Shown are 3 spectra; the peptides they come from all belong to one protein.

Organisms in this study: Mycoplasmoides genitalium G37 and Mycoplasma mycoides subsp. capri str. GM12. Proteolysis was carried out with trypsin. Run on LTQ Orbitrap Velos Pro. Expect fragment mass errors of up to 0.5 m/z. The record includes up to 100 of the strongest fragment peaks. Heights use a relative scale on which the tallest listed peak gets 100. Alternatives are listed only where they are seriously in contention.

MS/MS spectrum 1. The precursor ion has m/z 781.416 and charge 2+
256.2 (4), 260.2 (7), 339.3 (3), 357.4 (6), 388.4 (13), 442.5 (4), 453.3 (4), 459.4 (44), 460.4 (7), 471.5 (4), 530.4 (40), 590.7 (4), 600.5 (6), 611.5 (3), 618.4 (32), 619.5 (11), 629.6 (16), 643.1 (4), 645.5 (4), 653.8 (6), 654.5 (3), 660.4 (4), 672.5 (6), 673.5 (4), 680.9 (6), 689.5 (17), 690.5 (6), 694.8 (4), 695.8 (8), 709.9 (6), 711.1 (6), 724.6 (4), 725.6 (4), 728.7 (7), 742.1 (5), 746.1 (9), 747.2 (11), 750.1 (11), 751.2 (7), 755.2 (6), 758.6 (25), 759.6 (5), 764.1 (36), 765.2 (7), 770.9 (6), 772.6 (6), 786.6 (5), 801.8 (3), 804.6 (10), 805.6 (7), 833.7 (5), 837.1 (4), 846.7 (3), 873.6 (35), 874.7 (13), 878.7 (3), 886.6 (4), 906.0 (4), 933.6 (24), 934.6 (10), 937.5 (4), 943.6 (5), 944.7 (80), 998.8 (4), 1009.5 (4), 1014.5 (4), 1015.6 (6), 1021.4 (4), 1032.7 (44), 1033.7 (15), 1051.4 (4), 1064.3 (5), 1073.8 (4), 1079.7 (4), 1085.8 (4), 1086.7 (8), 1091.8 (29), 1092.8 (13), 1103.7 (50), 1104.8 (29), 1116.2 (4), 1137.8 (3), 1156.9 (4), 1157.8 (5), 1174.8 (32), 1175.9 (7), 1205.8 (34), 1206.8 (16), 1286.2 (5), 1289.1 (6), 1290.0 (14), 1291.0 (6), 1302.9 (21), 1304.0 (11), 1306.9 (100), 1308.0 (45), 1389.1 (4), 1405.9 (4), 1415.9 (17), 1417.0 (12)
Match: (+57.02)-VVTNFADEVAAQLK
Estimated confidence: highly likely
Other contenders: none in contention
Explained peaks: y3 +QLK at 388.4, y4 +A at 459.4, y5 +A at 530.4, y6 +V at 629.6, y7 +E at 758.6, y8 +D at 873.6, y9 +A at 944.7, y10 +F at 1091.8, y11 +N at 1205.8, y12 +T at 1306.9, y13 +V at 1405.9, b3 +(+57.02)-VVT at 357.4, b4 +N at 471.5, b5 +F at 618.4, b6 +A at 689.5, b7 +D at 804.6, b8 +E at 933.6, b9 +V at 1032.7, b10 +A at 1103.7, b11 +A at 1174.8, b12 +Q at 1302.9, b13 +L at 1415.9, y4-NH3 at 442.5, y10-H2O at 1073.8, b3-H2O at 339.3, b4-H2O at 453.3, b5-H2O at 600.5, b6-NH3 at 672.5, b7-H2O at 786.6, b9-NH3 at 1015.6, b10-NH3 at 1086.7, b11-NH3 at 1157.8, y4 isotope at 460.4, b5 isotope at 619.5, b6 isotope at 690.5, y7 isotope at 759.6, y8 isotope at 874.7, b8 isotope at 934.6, b9 isotope at 1033.7, y10 isotope at 1092.8, b10 isotope at 1104.8, b11 isotope at 1175.9, y11 isotope at 1206.8, b12 isotope at 1304.0, y12 isotope at 1308.0, b13 isotope at 1417.0

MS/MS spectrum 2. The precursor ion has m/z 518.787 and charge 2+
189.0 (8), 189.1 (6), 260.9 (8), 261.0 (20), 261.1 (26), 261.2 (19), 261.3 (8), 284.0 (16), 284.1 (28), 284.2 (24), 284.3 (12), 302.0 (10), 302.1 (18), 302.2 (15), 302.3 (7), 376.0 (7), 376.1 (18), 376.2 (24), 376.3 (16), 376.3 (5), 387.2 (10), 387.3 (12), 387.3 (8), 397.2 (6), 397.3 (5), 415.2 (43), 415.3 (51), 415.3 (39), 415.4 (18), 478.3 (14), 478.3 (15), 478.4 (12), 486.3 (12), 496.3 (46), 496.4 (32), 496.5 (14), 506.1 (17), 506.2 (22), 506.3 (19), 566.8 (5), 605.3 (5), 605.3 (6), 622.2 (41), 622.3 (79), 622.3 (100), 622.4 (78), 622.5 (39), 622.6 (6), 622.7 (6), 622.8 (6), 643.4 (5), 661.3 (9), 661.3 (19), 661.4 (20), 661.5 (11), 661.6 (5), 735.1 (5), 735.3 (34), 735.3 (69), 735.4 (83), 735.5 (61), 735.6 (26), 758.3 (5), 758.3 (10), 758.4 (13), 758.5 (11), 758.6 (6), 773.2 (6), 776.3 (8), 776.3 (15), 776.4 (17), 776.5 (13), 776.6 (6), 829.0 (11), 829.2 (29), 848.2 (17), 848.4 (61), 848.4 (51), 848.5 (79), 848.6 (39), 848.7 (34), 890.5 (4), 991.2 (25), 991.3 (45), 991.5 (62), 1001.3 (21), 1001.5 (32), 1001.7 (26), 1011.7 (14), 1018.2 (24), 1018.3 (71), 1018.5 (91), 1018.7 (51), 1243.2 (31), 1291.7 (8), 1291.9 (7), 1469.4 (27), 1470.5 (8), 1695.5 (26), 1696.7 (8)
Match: STLLVFDNK
Estimated confidence: almost certain
Other contenders: none in contention
Explained peaks: y2 +NK at 261.1, y3 +D at 376.2, y5 +VF at 622.3, y6 +L at 735.4, y7 +L at 848.5, b2 +ST at 189.0, b3 +L at 302.1, b4 +L at 415.3, b6 +VF at 661.4, b7 +D at 776.4, b8 +N at 890.5, y4-NH3 at 506.2, y5-NH3 at 605.3, b3-H2O at 284.1, b4-H2O at 397.2, b5-H2O at 496.3, b6-H2O at 643.4, b7-H2O at 758.4, a4 at 387.3

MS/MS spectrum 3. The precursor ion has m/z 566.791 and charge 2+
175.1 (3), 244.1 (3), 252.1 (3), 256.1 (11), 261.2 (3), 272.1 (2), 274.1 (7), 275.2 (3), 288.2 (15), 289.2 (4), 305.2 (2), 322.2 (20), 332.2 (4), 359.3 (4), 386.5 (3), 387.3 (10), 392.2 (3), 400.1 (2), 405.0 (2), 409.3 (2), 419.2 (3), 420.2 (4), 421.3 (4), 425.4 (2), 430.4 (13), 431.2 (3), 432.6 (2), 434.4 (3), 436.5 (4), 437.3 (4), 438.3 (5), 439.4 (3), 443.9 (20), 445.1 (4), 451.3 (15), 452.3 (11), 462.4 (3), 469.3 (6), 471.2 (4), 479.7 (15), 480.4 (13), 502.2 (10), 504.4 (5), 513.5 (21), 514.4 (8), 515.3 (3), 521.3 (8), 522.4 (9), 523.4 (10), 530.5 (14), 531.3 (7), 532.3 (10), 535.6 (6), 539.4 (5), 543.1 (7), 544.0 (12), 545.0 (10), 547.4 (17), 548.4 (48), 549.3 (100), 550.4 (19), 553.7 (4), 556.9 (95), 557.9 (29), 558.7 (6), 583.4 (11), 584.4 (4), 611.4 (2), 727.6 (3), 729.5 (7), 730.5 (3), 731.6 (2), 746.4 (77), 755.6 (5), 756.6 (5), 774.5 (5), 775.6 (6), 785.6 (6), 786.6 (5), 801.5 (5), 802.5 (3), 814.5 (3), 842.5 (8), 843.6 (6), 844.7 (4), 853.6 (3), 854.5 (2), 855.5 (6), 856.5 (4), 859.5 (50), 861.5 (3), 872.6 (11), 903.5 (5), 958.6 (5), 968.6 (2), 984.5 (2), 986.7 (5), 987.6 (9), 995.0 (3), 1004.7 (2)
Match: SSVIYNHANK
Estimated confidence: almost certain
Other contenders: none in contention
Explained peaks: y2 +NK at 261.2, y3 +A at 332.2, y4 +H at 469.3, y5 +N at 583.4, y6 +Y at 746.4, y7 +I at 859.5, y7^2+ at 430.4, y9^2+ +SV at 523.4, b2 +SS at 175.1, b3 +V at 274.1, b4 +I at 387.3, b7 +YNH at 801.5, b8 +A at 872.6, y4-H2O at 451.3, b3-H2O at 256.1, b5-H2O at 532.3, b8-NH3 at 855.5, b9-H2O at 968.6, a4 at 359.3, a5 at 522.4, y5 isotope at 584.4, b7 isotope at 802.5, b8-NH3 isotope at 856.5

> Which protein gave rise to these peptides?
Elongation factor Ts (tsf, P61335, Mycoplasma mycoides).

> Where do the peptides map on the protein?
SSVIYNHANK (150-159), STLLVFDNK (162-170), VVTNFADEVAAQLK (282-295).

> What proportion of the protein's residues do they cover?
Together they cover 33 out of 295 residues (11%).